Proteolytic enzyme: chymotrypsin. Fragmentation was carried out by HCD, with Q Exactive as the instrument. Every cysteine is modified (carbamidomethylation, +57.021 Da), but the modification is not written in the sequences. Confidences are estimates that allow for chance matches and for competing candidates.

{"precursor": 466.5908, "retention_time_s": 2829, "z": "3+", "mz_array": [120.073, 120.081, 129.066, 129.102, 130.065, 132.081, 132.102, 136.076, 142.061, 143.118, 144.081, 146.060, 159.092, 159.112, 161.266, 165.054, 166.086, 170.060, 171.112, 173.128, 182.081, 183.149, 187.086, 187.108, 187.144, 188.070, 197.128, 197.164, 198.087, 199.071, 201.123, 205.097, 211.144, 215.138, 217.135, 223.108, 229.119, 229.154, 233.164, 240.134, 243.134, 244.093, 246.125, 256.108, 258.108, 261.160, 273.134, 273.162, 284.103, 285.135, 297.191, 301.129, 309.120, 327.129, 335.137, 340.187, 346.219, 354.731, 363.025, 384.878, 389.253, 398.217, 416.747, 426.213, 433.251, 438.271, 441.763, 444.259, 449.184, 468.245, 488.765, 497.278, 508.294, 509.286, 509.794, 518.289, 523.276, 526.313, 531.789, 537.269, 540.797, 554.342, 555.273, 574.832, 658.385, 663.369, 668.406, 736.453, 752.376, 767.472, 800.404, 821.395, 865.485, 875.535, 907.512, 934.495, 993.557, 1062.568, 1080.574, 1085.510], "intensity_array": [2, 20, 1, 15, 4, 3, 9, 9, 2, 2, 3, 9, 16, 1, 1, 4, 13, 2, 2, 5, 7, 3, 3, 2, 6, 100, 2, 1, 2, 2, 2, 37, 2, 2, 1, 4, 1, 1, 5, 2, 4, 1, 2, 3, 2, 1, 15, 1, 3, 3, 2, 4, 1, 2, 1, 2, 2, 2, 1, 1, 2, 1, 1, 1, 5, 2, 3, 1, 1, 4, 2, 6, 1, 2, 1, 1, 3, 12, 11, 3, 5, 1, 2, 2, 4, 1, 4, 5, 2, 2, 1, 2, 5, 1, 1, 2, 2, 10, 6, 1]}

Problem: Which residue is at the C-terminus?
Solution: The residue is tryptophan (W).

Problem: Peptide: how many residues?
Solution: Length: 11 residues.

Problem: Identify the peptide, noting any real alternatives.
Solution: KLFHPLEQSIW (very strong)

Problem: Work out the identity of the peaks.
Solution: 205.10 -> y1; 389.25 -> b3; 526.31 -> b4; 736.45 -> b6; 865.49 -> b7; 433.25 -> b7^2; 993.56 -> b8; 497.28 -> b8^2; 1080.57 -> b9; 540.80 -> b9^2; 187.09 -> y1-H2O; 508.29 -> b4-H2O; 509.29 -> b4-NH3; 488.77 -> b8-NH3^2; 1062.57 -> b9-H2O; 531.79 -> b9-H2O^2; 340.19 -> int(PLE); 398.22 -> int(LFH); 468.25 -> int(PLEQ); 555.27 -> int(PLEQS); 120.08 -> imm(F); 159.09 -> imm(W)

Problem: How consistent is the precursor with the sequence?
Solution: The error is +0.2 ppm relative to the theoretical m/z of 466.5907.